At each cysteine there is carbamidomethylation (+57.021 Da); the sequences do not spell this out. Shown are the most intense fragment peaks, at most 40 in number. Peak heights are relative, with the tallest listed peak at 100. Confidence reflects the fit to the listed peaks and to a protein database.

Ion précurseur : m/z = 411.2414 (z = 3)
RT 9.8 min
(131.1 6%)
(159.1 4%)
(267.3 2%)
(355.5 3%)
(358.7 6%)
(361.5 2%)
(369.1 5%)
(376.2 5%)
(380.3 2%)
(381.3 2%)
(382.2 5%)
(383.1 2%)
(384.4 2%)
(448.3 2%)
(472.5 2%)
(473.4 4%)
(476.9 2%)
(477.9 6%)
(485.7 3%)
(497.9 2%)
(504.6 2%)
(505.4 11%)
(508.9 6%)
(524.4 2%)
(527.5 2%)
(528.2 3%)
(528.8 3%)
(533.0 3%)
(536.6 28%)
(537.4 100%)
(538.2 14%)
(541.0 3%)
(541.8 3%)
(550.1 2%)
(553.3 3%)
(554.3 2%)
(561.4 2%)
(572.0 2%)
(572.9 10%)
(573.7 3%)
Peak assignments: 131.1: a2, 159.1: b2, 473.4: y8++, 508.9: y9++, 537.4: y10++, 553.3: y5, 572.9: y11++
Top candidate: SAGAM[Oxidation]LK[Label:2H(4)]PHAPK[Label:2H(4)]
Estimated confidence: confident, 98%
Mods: oxidation on M5, a SILAC label on K7 and a SILAC label on K12; Molecular formula: C53H82[2H]8N16O15S; Calculated monoisotopic mass: 1230.6994 Da; Precursor mass error: +2.4 ppm; Explained intensity: 49%; Bond coverage: 5 of 11; From protein: Proteasome adapter and scaffold protein ECM29 (ECPAS, Q5VYK3); Position in protein: 1284-1295; Species: Homo sapiens

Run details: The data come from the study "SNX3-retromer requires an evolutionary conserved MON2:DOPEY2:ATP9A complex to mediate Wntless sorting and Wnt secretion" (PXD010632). The sample analysed here came from Homo sapiens. Sample conditions: strain: RPE-1; material: cell lysate; extract: GFP nanotrap immunoprecipitation; silac channels: GFP (light), GFP-SNX3 (medium), GFP-SNX12 (heavy). Protein cleavage by trypsin. Precursors were fragmented using CID; instrument: LTQ Orbitrap Velos. Fragment tolerance: 0.5 m/z.